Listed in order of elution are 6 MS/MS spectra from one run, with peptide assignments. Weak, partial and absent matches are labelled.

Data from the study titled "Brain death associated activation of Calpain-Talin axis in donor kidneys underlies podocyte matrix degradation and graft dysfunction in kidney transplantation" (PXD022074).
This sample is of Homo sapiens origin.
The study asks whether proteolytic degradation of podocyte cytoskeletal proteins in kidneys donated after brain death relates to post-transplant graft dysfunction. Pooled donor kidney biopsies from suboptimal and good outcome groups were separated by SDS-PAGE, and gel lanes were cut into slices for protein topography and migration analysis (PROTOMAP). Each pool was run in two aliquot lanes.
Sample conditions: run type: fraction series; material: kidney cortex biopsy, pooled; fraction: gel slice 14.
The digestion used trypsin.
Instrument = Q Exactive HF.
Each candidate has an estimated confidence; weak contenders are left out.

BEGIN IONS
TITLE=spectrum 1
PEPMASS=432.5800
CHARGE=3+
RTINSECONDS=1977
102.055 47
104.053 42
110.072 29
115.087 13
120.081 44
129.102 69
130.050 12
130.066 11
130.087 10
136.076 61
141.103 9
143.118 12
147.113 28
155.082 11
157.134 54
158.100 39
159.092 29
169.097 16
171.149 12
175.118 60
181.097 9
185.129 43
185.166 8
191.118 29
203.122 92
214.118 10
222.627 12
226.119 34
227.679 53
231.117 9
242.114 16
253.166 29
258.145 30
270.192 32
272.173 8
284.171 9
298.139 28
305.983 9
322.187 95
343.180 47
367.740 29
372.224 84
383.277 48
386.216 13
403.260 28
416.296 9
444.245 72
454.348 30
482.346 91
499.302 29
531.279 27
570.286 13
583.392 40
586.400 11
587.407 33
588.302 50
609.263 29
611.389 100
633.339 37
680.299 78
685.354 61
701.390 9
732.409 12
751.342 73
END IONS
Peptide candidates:
#1 IRLVEPGSPAEK | 0.99
Formula: C57H98N16O18
Error: -4.9 ppm
Matched intensity: 40%
Precursor neutral mass: 1294.718 Da
Residues the ladder does not order: I1-R2, P9-E11
Fragment matches: b5 611.389, b4 482.346, y4 444.245, y1-H2O 129.102, y7 685.354, y6 588.302, b3 383.277, Imm-E 102.055, y7 2+ 343.180, a5 583.392, b2 270.192, a4 454.348, y2-H2O 258.145, b2-NH3 253.166, internal PAE 298.139, y1 147.113, y5 531.279, internal PGS 242.114, y6-H2O 570.286, y4 2+ 222.627, y1-NH3 130.087

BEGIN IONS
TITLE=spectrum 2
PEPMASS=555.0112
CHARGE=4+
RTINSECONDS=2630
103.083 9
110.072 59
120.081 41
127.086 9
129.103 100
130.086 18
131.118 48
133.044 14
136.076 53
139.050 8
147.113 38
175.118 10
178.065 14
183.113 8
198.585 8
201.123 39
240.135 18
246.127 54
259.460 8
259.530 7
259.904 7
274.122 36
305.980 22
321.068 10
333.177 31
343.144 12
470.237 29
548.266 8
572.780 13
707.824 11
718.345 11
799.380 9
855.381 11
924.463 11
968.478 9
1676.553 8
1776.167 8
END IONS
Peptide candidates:
#1 LC[Carbamidomethyl]C[Carbamidomethyl]LEKGPN[Deamidated]GYGFHLHGEK | 0.85
#2 LC[Carbamidomethyl]C[Carbamidomethyl]LEKGPNGYGFHLHGEK at M+1 | 0.05
Formula: C97H145N27O29S2
Error: +0.6 ppm
Matched intensity: 62%
Precursor neutral mass: 2216.016 Da
Residues the ladder does not order: L1-C2, C3-N9, G10-Y11, G12-L15, G17-E18
Fragment matches for the first candidate: y1-H2O 129.103, Imm-H 110.072, a2 246.127, Imm-Y 136.076, Imm-F 120.081, y1 147.113, b2 274.122, y3 333.177, y4 470.237, y1-NH3 130.086, Imm-C(cam) 133.044, y10 2+ 572.780, y8 924.463, internal C[Carbamidomethyl]C[Carbamidomethyl] 321.068

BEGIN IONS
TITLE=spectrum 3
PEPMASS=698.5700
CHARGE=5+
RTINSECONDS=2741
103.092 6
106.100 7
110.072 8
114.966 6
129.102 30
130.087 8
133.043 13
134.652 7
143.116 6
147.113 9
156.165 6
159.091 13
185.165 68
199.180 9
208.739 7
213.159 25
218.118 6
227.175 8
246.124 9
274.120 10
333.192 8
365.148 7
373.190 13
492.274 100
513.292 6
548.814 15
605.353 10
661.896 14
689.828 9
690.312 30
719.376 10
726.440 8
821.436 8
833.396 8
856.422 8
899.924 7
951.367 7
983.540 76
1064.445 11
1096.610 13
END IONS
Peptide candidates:
#1 VLNSYWVGEDSTYKFFEVILIDPFHKAIR at M+2 | 0.50
#2 VIC[Carbamidomethyl]ILSHPIKNTNDANSC[Carbamidomethyl]QIIIPQNQVNRK at M+1 | 0.15
#3 VLN[Deamidated]SYWVGEDSTYKFFEVILIDPFHKAIR at M+1 | 0.05
Precursor neutral mass: 3487.814 Da (M+2 peak)
Fragment matches for the first candidate: y8 2+ 492.274, y8 983.540, a2 185.165, b2 213.159, y9 2+ 548.814, y11 2+ 661.896, Imm-W 159.091, y9 1096.610, y10 2+ 605.353, internal IL-CO 199.180, Imm-H 110.072, internal IL 227.175

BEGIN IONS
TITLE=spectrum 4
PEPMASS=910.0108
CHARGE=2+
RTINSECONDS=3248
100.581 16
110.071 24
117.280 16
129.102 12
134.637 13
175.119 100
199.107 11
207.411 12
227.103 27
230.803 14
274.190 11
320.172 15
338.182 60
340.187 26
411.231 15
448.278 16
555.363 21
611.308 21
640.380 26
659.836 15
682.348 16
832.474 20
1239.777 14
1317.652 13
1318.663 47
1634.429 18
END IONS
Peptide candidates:
#1 [Delta:H(2)C(2)]-EALAEAALESPRPALVR | 0.90
Error: +3.9 ppm
Matched intensity: 49%
Precursor neutral mass: 1818.007 Da
Residues the ladder does not order: A4-E5, L8-E9, S10-R12, P13-L15
Fragment matches: y1 175.119, b2 227.103, y12 2+ 640.380, b3 340.187, b6 611.308, y5 555.363, y16 2+ 832.474, b7 682.348, y8 2+ 448.278, a2 199.107, y2 274.190

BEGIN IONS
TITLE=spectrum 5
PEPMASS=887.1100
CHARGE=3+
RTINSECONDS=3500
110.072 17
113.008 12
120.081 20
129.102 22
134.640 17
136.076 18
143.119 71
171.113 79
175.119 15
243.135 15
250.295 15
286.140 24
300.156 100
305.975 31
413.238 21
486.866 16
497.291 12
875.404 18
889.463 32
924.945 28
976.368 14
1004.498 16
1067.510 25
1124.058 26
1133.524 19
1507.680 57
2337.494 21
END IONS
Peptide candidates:
#1 AVELLGDIVQNC[Propionamide]SLEDSQIEKER | 0.70
Precursor neutral mass: 2658.308 Da
Fragment matches: b3 300.156, b2 171.113, a2 143.119, y12 1507.680, y7 889.463, y15 2+ 924.945, y19 2+ 1124.058, y18 2+ 1067.510, internal LGD 286.140, b4 413.238, y9 1133.524, y14 2+ 875.404, y8 1004.498, internal EL 243.135, y1 175.119

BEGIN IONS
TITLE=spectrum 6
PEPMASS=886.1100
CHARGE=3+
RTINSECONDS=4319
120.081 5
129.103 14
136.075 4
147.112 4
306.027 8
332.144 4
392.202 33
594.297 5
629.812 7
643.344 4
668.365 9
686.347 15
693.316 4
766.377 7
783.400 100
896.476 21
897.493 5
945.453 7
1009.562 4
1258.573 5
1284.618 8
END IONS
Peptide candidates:
#1 GLGAKVHTFVVDC[Carbamidomethyl]SNREDIYSSAK at M+3 | 0.55
Precursor neutral mass: 2655.308 Da (M+3 peak)
Fragment matches: y7 783.400, y7 2+ 392.202, y1-H2O 129.103, y6 668.365, y16 2+ 945.453, y7-NH3 766.377, Imm-F 120.081, y1 147.112, Imm-Y 136.075